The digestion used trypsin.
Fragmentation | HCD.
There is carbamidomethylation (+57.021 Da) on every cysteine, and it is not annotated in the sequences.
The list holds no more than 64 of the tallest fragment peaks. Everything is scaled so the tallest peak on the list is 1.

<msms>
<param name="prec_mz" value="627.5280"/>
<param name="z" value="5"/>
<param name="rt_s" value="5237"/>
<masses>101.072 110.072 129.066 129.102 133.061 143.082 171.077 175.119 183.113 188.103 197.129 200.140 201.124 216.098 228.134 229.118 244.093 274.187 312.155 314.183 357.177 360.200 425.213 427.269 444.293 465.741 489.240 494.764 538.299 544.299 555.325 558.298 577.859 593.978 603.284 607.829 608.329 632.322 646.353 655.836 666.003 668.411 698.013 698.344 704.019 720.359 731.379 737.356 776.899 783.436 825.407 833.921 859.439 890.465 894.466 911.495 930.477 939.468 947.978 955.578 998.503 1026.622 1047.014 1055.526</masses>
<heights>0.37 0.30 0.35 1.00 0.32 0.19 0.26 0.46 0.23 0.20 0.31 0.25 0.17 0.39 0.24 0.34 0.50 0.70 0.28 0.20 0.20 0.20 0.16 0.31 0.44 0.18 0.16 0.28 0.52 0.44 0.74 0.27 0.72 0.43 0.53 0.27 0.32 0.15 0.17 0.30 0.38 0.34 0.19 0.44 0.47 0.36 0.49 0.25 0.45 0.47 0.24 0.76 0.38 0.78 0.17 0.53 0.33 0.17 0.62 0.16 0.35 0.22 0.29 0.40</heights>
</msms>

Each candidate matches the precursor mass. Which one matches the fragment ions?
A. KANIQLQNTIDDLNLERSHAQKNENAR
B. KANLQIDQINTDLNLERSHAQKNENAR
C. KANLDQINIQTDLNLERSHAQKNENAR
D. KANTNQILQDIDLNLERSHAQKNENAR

B fits best. Compare the matched b and y ions: 21 for A, 27 for B, 22 for C and 18 for D.

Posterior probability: 99%
Labelled peaks:
| m/z | ion |
|---|---|
| 101.072 | Q immonium |
| 110.072 | H immonium |
| 175.119 | y1 |
| 183.113 | b2-NH3 |
| 188.103 | internal NT-CO |
| 200.140 | b2 |
| 201.124 | internal ID-CO |
| 216.098 | internal NT |
| 228.134 | internal NL |
| 229.118 | internal ID |
| 244.093 | internal DQ |
| 314.183 | b3 |
| 357.177 | internal QID |
| 360.200 | y3 |
| 427.269 | b4 |
| 465.741 | y8^2 |
| 489.240 | y4 |
| 538.299 | b5-NH3 |
| 555.325 | b5 |
| 593.978 | y15^3 |
| 603.284 | y5 |
| 632.322 | y16^3 |
| 655.836 | y11^2 |
| 666.003 | y17^3 |
| 668.411 | b6 |
| 704.019 | y18^3 |
| 720.359 | y12^2 |
| 731.379 | y6 |
| 776.899 | y13^2 |
| 783.436 | b7 |
| 825.407 | y14-NH3^2 |
| 833.921 | y14^2 |
| 859.439 | y7 |
| 890.465 | y15^2 |
| 894.466 | b8-NH3 |
| 911.495 | b8 |
| 930.477 | y8 |
| 939.468 | y16-NH3^2 |
| 947.978 | y16^2 |
| 998.503 | y17^2 |
| 1047.014 | y18-NH3^2 |
| 1055.526 | y18^2 |